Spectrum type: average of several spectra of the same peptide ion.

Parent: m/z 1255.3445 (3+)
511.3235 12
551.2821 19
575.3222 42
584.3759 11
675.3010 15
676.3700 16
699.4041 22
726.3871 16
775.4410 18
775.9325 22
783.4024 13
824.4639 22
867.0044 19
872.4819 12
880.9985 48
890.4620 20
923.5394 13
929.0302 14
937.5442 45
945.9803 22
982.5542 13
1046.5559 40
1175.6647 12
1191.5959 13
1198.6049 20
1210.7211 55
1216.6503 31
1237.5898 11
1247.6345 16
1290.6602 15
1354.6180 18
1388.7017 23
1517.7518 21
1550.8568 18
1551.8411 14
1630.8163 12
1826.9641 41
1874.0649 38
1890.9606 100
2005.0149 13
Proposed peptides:
* KITLQN(deam)GKLNVPENPIIPYIEGDGIGVDVTPAM(ox)LK	high, 85%
PTMs: deamidation on N6 and oxidation on M33
Formula: C169H279N41O53S
Theoretical neutral mass: 3763.0118 Da
Matched intensity: 80%
Taxon: Escherichia coli
Residues the ladder does not order: K1-Q5, G7-V11, P12-N14, P18-Y19, G22-D23, G24-I25, G26-V27, P31-K35
Marked peaks: 511.32 is y5-CH4SO+; 551.28 is int. PENPI; 575.32 is y5+; 584.38 is b5+; 675.30 is int. PYIEGD; 676.37 is y6+; 699.40 is b6+; 775.44 is y7+; 775.93 is b14++; 824.46 is b15++; 881.00 is b16++; 890.46 is y8+; 929.03 is b17-NH3++; 937.54 is b17++; 945.98 is y18++; 982.55 is y10-CH4SO+; 1046.56 is y10+; 1210.72 is b11+; 1216.65 is y12+; 1388.70 is y14+; 1517.75 is y15+; 1550.86 is b14+; 1551.84 is b14+ iso1; 1630.82 is y16+; 1826.96 is y18-CH4SO+; 1874.06 is b17+; 1890.96 is y18+

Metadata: Species of origin: Escherichia coli. The fragmentation method was HCD.